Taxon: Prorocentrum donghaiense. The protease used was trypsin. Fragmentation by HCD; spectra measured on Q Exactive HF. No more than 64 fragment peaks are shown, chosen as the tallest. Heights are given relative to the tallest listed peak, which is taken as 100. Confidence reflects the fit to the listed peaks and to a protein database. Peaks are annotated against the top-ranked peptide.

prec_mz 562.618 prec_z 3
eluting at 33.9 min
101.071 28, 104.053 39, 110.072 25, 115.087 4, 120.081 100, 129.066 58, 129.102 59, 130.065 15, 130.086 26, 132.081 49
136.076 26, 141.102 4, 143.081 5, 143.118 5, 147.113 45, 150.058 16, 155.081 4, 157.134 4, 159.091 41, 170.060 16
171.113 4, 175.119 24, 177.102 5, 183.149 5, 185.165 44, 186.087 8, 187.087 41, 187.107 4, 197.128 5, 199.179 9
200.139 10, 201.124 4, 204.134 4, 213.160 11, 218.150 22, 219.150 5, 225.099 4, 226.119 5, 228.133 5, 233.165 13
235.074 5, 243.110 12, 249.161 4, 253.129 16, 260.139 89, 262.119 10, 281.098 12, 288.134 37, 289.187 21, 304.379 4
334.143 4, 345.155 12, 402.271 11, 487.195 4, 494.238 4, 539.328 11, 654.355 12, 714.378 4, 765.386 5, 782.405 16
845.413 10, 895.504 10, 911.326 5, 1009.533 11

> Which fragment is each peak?
m/z 147.113: y1
m/z 218.150: y2
m/z 289.187: y3
m/z 402.271: y4
m/z 539.328: y5
m/z 654.355: y6
m/z 895.504: y8
m/z 1009.533: y9
m/z 288.134: b2
m/z 129.102: y1-H2O
m/z 130.086: y1-NH3
m/z 200.139: y2-H2O
m/z 201.124: y2-NH3
m/z 765.386: y7-NH3
m/z 260.139: a2
m/z 115.087: AA-CO internal
m/z 143.081: AA internal
m/z 186.087: QG internal
m/z 228.133: NL internal
m/z 243.110: QGG internal
m/z 262.119: FN internal
m/z 494.238: LQDH internal
m/z 101.071: imm Q
m/z 110.072: imm H
m/z 120.081: imm F
m/z 159.091: imm W

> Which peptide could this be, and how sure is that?
TWQGGFNLQDHIAAK
Probability: 99%